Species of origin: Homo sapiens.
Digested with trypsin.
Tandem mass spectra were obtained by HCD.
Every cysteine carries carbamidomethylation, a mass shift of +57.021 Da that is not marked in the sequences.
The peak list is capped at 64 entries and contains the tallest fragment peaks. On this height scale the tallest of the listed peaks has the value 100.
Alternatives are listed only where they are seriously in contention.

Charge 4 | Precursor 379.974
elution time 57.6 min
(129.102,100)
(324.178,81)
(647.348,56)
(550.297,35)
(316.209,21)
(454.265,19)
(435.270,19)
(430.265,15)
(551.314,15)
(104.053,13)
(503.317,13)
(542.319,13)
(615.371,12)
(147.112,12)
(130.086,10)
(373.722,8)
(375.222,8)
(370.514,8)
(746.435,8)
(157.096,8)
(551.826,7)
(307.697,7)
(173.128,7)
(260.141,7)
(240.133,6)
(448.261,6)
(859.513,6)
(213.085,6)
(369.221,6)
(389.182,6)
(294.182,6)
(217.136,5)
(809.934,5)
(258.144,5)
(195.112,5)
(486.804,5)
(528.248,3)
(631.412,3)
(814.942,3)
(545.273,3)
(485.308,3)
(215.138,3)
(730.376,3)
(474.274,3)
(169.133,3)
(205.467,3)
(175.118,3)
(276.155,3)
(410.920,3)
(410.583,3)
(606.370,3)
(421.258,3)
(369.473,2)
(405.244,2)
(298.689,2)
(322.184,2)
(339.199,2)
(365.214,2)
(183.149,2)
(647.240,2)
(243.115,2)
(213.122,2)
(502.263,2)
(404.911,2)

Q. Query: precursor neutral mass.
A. 1515.867 Da, found by subtracting 1.00728 from the m/z and multiplying the difference by 4.

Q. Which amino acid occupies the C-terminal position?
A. Lysine, K.

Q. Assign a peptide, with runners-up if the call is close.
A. (+43.01)-LMKEILDKKVEK 0.99

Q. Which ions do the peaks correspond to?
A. 147.11 = y1 +K; 276.16 = y2 +E; 375.22 = y3 +V; 503.32 = y4 +K; 631.41 = y5 +K; 316.21 = y5^2; 746.44 = y6 +D; 373.72 = y6^2; 859.51 = y7 +L; 430.27 = y7^2; 486.80 = y8^2 +I; 615.37 = y10^2 +KE; 410.58 = y10^3; 454.27 = y11^3 +M; 157.10 = b1 +(+43.01)-L; 545.27 = b4 +MKE; 130.09 = y1-NH3; 258.14 = y2-H2O; 485.31 = y4-H2O; 307.70 = y5-NH3^2; 365.21 = y6-NH3^2; 421.26 = y7-H2O^2; 542.32 = y9-H2O^2; 606.37 = y10-H2O^2; 528.25 = b4-NH3; 129.10 = a1; 260.14 = a2; 389.18 = internal MKE; 104.05 = imm(M); 410.92 = y10^3 M+1